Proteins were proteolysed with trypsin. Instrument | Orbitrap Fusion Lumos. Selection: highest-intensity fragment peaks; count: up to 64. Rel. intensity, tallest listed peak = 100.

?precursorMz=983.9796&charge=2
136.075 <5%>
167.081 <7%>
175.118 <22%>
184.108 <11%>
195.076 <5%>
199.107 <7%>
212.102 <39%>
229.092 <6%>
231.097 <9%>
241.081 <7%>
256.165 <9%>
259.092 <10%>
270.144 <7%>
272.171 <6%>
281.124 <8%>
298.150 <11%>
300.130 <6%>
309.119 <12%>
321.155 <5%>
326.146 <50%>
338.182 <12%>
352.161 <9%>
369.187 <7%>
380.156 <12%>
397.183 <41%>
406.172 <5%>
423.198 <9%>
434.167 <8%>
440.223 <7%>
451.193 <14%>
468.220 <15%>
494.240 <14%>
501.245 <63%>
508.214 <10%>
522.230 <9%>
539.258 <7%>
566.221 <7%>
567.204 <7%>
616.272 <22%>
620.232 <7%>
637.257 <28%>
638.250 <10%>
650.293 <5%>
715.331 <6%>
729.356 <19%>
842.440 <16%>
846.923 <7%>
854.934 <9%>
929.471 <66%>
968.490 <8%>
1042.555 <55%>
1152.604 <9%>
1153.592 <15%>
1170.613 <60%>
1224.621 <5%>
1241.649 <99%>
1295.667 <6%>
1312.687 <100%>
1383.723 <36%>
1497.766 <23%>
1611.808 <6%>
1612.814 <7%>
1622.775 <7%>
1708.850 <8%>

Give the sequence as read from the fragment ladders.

The precursor at m/z 983.9796 with charge 2+ has a neutral mass of 1965.945 Da.

y series from the C-terminal end, starting value H2O + H+ (19.018):
y1 175.118: +156.100 = R
y2 338.182: +163.064 = Y
y3 501.245: +163.063 = Y
y4 616.272: +115.027 = D
y5 729.356: +113.084 = L/I
y6 842.440: +113.084 = L/I
y7 929.471: +87.031 = S
y8 1042.555: +113.084 = L/I
y9 1170.613: +128.058 = Q
y10 1241.649: +71.036 = A
y11 1312.687: +71.038 = A
y12 1383.723: +71.036 = A
y13 1497.766: +114.043 = N
y14 1611.808: +114.042 = N
y15 1708.850: +97.042 = P
Delta mass, final y ion to intact peptide (MH+): 258.10 = possibly E + E

The steps fix [258.10]PNNAAAQLSLLDYYR, where a mass stands for residues that they leave open. Mass does not tell L from I, so L stands for either.

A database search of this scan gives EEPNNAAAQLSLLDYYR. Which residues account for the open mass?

EE accounts for the 258.10 gap (calc. 258.085).
Peptide mass: 1965.943 Da (calculated).

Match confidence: high
What each peak is:
  175.118 y1
  338.182 y2
  501.245 y3
  616.272 y4
  729.356 y5
  842.440 y6
  929.471 y7
  1042.555 y8
  1170.613 y9
  1241.649 y10
  1312.687 y11
  1383.723 y12
  1497.766 y13
  1611.808 y14
  1708.850 y15
  854.934 y15++
  259.092 b2
  321.155 y2-NH3
  1152.604 y9-H2O
  1153.592 y9-NH3
  1224.621 y10-NH3
  1295.667 y11-NH3
  241.081 b2-H2O
  566.221 b5-H2O
  567.204 b5-NH3
  637.257 b6-H2O
  231.097 a2
  184.108 int(PN-CO)
  212.102 int(PN)
  229.092 int(NN)
  300.130 int(NNA)
  326.146 int(PNN)
  397.183 int(PNNA)
  468.220 int(PNNAA)
  539.258 int(PNNAAA)
  136.075 imm Y
  1612.814 y14 iso1